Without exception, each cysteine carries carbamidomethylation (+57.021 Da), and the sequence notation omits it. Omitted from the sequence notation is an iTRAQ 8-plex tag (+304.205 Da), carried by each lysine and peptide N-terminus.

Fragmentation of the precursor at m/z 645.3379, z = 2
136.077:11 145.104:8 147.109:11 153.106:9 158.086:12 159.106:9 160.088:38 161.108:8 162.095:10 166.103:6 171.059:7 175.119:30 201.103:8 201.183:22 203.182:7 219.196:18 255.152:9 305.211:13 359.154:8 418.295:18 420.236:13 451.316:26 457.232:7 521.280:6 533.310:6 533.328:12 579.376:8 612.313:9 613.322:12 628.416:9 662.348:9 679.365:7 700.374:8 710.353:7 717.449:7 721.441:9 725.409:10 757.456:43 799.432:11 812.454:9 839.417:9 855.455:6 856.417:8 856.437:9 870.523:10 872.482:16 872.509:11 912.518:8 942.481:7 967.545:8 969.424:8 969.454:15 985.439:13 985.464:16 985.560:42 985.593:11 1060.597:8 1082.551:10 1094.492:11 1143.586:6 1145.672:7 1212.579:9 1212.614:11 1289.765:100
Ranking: {"EFEEYIR": 0.90}
Modified residues: only the fixed ones
Chemical formula: C52[13C]7H88N13[15N]O18
Cleavages seen: 4 of 6
Source protein: Transcription elongation regulator 1 (Tcerg1, Q8CGF7)
Organism: Mus musculus
Measured neutral mass: 1288.661 Da
Fragment ions:
136.077 11 Y immonium
145.104 8 ?
147.109 11 ?
153.106 9 ?
158.086 12 ?
159.106 9 ?
160.088 38 ?
161.108 8 ?
162.095 10 ?
166.103 6 ?
171.059 7 ?
175.119 30 y1
201.103 8 ?
201.183 22 ?
203.182 7 ?
219.196 18 ?
255.152 9 ?
305.211 13 cleaved tag
359.154 8 ?
418.295 18 ?
420.236 13 ?
451.316 26 ?
457.232 7 ?
521.280 6 ?
533.310 6 ?
533.328 12 ?
579.376 8 ?
612.313 9 ?
613.322 12 ?
628.416 9 ?
662.348 9 ?
679.365 7 ?
700.374 8 ?
710.353 7 b3
717.449 7 ?
721.441 9 ?
725.409 10 ?
757.456 43 ?
799.432 11 ?
812.454 9 ?
839.417 9 b4
855.455 6 ?
856.417 8 y6
856.437 9 ?
870.523 10 ?
872.482 16 ?
872.509 11 ?
912.518 8 ?
942.481 7 ?
967.545 8 ?
969.424 8 ?
969.454 15 ?
985.439 13 ?
985.464 16 ?
985.560 42 ?
985.593 11 ?
1060.597 8 ?
1082.551 10 ?
1094.492 11 ?
1143.586 6 ?
1145.672 7 ?
1212.579 9 ?
1212.614 11 ?
1289.765 100 ?

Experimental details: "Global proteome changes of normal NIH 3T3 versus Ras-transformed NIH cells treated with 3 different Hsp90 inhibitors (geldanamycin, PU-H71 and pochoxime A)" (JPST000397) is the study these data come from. Taxon: Mus musculus. Sample details: material: cultured fibroblast cells; time: 24 h treatment; medium: DMEM with 10% fetal bovine serum; mixed in run: normal NIH-3T3 and Ras-transformed NIH-3T3 cells treated with vehicle (DMSO), geldanamycin, PU-H71 or pochoxime A. Protein digestion was performed with trypsin. Instrument: TripleTOF 5600.